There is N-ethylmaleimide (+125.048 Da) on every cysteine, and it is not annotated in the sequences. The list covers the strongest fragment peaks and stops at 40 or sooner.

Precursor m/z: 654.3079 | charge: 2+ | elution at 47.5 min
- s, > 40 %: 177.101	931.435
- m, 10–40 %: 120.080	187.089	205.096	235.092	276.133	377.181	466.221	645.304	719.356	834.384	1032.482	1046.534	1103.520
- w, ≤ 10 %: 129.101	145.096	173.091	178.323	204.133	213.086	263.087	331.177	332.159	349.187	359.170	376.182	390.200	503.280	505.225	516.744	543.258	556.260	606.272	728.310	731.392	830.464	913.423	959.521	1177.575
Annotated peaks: y2+ 204.133; y4+ 376.182; y5+ 505.225; y6+ 606.272; y7+ 719.356; y8+ 834.384; y9+ 931.435; y9++ 466.221; y10+ 1032.482; y10++ 516.744; y11+ 1103.520; b2+ 205.096; b3+ 276.133; b4+ 377.181; y1-H2O+ 129.101; y9-H2O+ 913.423; y11-H2O++ 543.258; b2-H2O+ 187.089; b4-H2O+ 359.170; a2+ 177.101; a4+ 349.187; precursor-H2O++ 645.304; internal-AT-CO 145.096; internal-AT 173.091; internal-PD 213.086; internal-PDLTE 556.260; imm(F) 120.080
Best hit: GFATPDLTEGDGK (secure)
Monoisotopic mass: 1306.6041 Da | Error: -2.2 ppm
Looks chimeric with: MMSEVEVINEK (2+, m/z 654.81): b2+ 263.087; y3+ 390.200; y4+ 503.280; y6+ 731.392; y7+ 830.464; y9+ 1046.534; y10+ 1177.575

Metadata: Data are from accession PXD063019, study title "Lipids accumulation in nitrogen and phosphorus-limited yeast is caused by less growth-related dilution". Species listed for the study: Yarrowia lipolytica and Rhodotorula toruloides. The sample: strain: IFO0880; material: cells; method: label-free data-dependent acquisition, Orbitrap Fusion Lumos. For digestion, trypsin was used. Fragmentation was done with HCD.